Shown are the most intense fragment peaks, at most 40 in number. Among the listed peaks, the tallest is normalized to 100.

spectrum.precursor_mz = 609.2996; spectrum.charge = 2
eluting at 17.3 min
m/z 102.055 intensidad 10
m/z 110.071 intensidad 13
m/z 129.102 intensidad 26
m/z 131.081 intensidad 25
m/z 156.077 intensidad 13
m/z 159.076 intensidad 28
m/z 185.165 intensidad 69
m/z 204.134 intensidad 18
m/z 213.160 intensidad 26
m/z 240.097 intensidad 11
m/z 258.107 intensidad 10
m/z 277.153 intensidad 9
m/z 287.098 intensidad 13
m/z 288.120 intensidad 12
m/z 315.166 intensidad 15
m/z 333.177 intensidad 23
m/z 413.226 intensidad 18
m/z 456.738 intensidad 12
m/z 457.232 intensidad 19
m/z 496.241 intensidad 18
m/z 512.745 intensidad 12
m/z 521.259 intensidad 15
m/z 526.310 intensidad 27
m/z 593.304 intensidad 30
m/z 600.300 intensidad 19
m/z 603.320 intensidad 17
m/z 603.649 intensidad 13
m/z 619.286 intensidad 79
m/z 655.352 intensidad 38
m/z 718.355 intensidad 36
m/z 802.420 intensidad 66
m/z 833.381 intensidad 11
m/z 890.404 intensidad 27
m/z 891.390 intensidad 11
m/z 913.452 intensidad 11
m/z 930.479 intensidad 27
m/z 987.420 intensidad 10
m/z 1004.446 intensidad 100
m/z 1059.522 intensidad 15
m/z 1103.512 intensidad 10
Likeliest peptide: SAEQFEIRTH, 0.99
Molecular formula: C52H80N16O18
Calculated mass: 1216.5836 Da
Mass error: +0.8 ppm
Share of listed intensity explained: 38%
Cleavages seen: 7 of 9
Neutral mass: 1216.585 Da
Order not fixed by the main ion series: S1-A2, R8-T9
Assignments: 102.055 [imm. E]; 110.071 [imm. H]; 131.081 [a(2)]; 156.077 [y(1)]; 159.076 [b(2)]; 288.120 [b(3)]; 413.226 [y(3)]; 456.738 [y(7)-H2O²⁺]; 457.232 [y(7)-NH3²⁺]; 521.259 [y(8)-H2O²⁺]; 526.310 [y(4)]; 600.300 [precursor-H2O²⁺]; 655.352 [y(5)]; 802.420 [y(6)]; 913.452 [y(7)-NH3]; 930.479 [y(7)]; 1059.522 [y(8)]

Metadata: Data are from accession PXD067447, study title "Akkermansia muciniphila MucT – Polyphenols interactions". The biological material was derived from Akkermansia muciniphila ATCC BAA-835. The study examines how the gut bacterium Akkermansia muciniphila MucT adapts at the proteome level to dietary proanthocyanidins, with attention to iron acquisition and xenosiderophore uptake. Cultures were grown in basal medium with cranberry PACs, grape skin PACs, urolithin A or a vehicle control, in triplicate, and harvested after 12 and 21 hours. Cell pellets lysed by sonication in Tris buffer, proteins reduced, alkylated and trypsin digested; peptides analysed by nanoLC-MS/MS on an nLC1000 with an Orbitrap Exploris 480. Recorded for this sample: strain: MucT (ATCC BAA-835); material: cells; medium: basal medium; treatment: vehicle control; time: 12 h. The peptides result from digestion with trypsin. Mass spectrometer: Orbitrap Exploris 480. Fragmentation method: HCD.